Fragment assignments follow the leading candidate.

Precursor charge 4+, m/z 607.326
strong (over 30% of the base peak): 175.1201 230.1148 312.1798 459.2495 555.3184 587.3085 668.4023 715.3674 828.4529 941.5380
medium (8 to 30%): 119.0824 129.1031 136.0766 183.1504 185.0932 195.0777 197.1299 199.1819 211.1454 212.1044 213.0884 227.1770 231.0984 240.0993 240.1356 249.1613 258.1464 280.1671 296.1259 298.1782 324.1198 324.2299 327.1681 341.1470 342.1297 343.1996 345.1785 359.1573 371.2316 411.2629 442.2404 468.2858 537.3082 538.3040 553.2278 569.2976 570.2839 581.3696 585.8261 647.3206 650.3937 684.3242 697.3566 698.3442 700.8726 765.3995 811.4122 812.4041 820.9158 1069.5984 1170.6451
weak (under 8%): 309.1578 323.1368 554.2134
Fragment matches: 175.1201: y1+, 312.1798: y2+, 459.2495: y3+, 587.3085: y4+, 715.3674: y5+, 828.4529: y6+, 941.5380: y7+, 1069.5984: y8+, 1170.6451: y9+, 585.8261: y9++, 700.8726: y11++, 765.3995: y12++, 258.1464: b2+, 345.1785: b3+, 555.3184: b5+, 668.4023: b6+, 569.2976: y4-H2O+, 570.2839: y4-NH3+, 698.3442: y5-NH3+, 820.9158: y13-NH3++, 240.1356: b2-H2O+, 327.1681: b3-H2O+, 537.3082: b5-H2O+, 650.3937: b6-H2O+, 183.1504: PL-CO internal, 185.0932: SP internal, 199.1819: LL-CO internal, 211.1454: PL internal, 212.1044: TQ-H2O internal, 213.0884: ET-H2O internal, 227.1770: LL internal, 230.1148: TQ internal, 231.0984: ET internal, 280.1671: SPL-H2O internal, 298.1782: SPL internal, 324.2299: PLL internal, 341.1470: TQE-H2O internal, 343.1996: LTQ internal, 359.1573: TQE internal, 411.2629: SPLL internal
Candidate: KESPLLTQETQ(deam)TQLLQQFHR - 98%
Calculated mass: 2425.2601 Da | Explained intensity: 78% | Bonds covered: 15 of 19 | Protein match: Matrix metalloproteinase-26 (MMP26, Q9NRE1) | Observed mass: 2425.275 Da | Residues whose order the peaks leave open: K1-E2, P4-L5, T7-Q8, T10-Q11

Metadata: The biological source of the sample is Homo sapiens. The proteins were cleaved with trypsin. Fragmented by HCD.